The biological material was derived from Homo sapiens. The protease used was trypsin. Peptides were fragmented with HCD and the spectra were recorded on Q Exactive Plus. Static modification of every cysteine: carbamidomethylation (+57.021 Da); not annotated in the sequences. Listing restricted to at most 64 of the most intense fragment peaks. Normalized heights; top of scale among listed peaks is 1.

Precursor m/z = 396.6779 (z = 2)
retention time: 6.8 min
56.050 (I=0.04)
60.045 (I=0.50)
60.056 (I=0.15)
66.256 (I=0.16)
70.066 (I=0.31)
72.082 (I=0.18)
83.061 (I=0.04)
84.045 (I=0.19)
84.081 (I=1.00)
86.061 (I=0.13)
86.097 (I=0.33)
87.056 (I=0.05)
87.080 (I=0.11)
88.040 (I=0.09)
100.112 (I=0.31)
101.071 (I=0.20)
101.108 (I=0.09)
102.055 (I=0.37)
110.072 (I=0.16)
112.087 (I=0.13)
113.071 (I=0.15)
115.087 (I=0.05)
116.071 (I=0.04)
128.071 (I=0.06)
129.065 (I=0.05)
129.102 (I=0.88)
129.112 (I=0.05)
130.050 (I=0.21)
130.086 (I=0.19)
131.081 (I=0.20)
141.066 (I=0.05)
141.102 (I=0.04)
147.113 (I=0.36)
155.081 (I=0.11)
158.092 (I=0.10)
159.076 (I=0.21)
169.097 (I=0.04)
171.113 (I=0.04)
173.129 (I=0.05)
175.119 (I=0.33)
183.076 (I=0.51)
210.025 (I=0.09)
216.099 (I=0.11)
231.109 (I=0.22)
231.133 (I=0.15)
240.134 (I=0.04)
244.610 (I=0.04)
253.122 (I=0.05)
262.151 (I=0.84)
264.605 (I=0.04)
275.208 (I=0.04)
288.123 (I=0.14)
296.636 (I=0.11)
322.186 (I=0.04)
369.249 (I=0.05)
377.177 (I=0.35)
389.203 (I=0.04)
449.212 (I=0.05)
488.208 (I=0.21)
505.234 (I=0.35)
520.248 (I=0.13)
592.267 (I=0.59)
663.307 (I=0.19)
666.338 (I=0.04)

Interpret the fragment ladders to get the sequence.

Precursor m/z = 396.6779, charge = 2+, neutral mass = 791.341 Da.

y ladder, read from the C-terminal end, beginning with water plus a proton (19.018):
y1 175.119: +156.101 = R
y2 262.151: +87.032 = S
y3 377.177: +115.026 = D
y4 505.234: +128.057 = Q
y5 592.267: +87.033 = S
y6 663.307: +71.040 = A
Gap from the last y ion to MH+: 129.04 = a gap consistent with E

What the steps support is [129.04]ASQDSR; they leave the rest open.

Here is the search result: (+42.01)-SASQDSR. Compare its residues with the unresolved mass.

- (+42.01)-S: calculated 129.043, observed 129.04
The whole peptide comes to 791.341 Da, against 791.341 measured.

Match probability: 0.99
Peak identities: 262.151 is y_2, 592.267 is y_5, 183.076 is b_2-H2O, 60.045 is imm. S, 102.055 is a_1, 377.177 is y_3, 505.234 is y_4, 175.119 is y_1, 130.050 is b_1, 488.208 is y_4-NH3, 101.071 is imm. Q, 84.045 is imm. Q-NH3, 663.307 is y_6, 112.087 is imm. R-NH3, 296.636 is y_5++, 158.092 is y_1-NH3, 88.040 is imm. D, 129.112 is imm. R, 253.122 is y_4++, 244.610 is y_4-NH3++